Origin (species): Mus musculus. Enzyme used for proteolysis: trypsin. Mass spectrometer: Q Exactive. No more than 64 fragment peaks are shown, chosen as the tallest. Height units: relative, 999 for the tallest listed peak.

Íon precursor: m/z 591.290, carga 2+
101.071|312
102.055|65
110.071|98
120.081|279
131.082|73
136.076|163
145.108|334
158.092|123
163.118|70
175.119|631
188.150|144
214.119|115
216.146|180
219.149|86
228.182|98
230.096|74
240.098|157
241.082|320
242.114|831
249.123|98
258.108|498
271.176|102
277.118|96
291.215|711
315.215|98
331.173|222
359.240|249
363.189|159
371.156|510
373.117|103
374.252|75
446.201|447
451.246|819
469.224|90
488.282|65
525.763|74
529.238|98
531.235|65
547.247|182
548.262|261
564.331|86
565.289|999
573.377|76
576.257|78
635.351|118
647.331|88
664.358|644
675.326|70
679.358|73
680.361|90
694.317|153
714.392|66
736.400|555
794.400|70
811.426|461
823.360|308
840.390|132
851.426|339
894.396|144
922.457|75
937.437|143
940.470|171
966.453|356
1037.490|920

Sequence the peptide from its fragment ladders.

For precursor m/z 591.290 and charge 2+: neutral mass 1180.565 Da.

For the y series, read from the C-terminus and start from water plus a proton (19.018):
y1 291.215: +272.197 = K(+144.10)
y2 451.246: +160.031 = C(+57.02)
y3 565.289: +114.043 = N
y4 664.358: +99.069 = V
y5 811.426: +147.068 = F
y6 940.470: +129.044 = E
Whole peptide (MH+) minus the last y ion: 241.10 = a gap, not read here

b series, N-terminal residue first, counted from a proton (1.007):
b? 242.114: +241.107 = a gap, not read here
b? 371.156: +129.042 = E

That gives [gap 241.107]EFVNC[+57.0215]K[+144.1021]; these steps do not settle the rest.

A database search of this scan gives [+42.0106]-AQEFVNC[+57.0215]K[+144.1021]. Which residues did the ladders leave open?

241.107 Da is [+42.0106]-AQ, whose residues add up to 241.106.
Total: 1180.567 Da calculated, 1180.565 Da from the precursor.

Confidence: secure
Assignments: imm Q at 101.071; imm E at 102.055; imm F at 120.081; tag ion at 145.108; a2 at 214.119; b2 at 242.114; y1 at 291.215; b3 at 371.156; y2 at 451.246; y7-H2O 2+ at 525.763; y3-NH3 at 548.262; y3 at 565.289; y4-NH3 at 647.331; y4 at 664.358; y5-NH3 at 794.400; y5 at 811.426; y6-H2O at 922.457; y6 at 940.470